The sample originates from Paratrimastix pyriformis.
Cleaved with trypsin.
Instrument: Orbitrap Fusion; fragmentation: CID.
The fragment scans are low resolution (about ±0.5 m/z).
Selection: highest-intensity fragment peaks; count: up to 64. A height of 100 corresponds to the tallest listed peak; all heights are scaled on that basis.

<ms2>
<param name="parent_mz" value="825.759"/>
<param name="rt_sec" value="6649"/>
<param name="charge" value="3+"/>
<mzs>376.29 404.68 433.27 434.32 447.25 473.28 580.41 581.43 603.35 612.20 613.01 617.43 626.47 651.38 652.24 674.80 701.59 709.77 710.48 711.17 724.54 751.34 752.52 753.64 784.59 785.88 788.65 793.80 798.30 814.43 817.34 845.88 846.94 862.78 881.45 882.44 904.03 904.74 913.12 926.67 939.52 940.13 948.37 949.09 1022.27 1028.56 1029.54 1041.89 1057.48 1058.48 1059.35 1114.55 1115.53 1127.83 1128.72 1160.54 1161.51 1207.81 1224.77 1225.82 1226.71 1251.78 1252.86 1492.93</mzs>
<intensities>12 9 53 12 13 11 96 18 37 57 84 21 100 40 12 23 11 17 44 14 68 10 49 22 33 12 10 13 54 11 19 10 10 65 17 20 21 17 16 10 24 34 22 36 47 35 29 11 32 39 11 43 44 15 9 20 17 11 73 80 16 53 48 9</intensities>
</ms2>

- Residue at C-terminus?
  Lysine, i.e. K.

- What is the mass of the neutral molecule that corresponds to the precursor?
  2474.255 Da = 3 × (m/z − 1.00728).

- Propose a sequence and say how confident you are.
  [TMT6plex]-YYVEGTDGHPVFETAFGK[TMT6plex] (prob. 0.99)

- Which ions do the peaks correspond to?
  376.29 (y1), 433.27 (y2), 434.32 (y2 M+1), 580.41 (y3), 581.43 (y3 M+1), 613.01 (y9^2+), 617.43 (b9-18^2+), 626.47 (b9^2+), 651.38 (y4), 652.24 (y4 M+1), 674.80 (b10^2+), 709.77 (y11^2+), 724.54 (b11^2+), 752.52 (y5), 753.64 (y5 M+1), 784.59 (b4), 798.30 (b12^2+), 862.78 (b13^2+), 881.45 (y6), 904.03 (b14-18^2+), 913.12 (b14^2+), 939.52 (b15-18^2+), 948.37 (b15^2+), 1022.27 (b16^2+), 1028.56 (y7), 1029.54 (y7 M+1), 1057.48 (b7), 1114.55 (b8), 1127.83 (y8), 1128.72 (y8 M+1), 1224.77 (y9), 1251.78 (b9), 1252.86 (b9 M+1)

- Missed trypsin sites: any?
  The peptide contains none.

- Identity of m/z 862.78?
  mz=862.78; ion=b13^2+; description=the first 13 residues (YYVEGTDGHPVFE), charge 2+

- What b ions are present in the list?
  b4, b7, b8, b9, b10, b11, b12, b13, b14, b15 and b16.

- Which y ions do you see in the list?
  y1, y2, y3, y4, y5, y6, y7, y8, y9 and y11.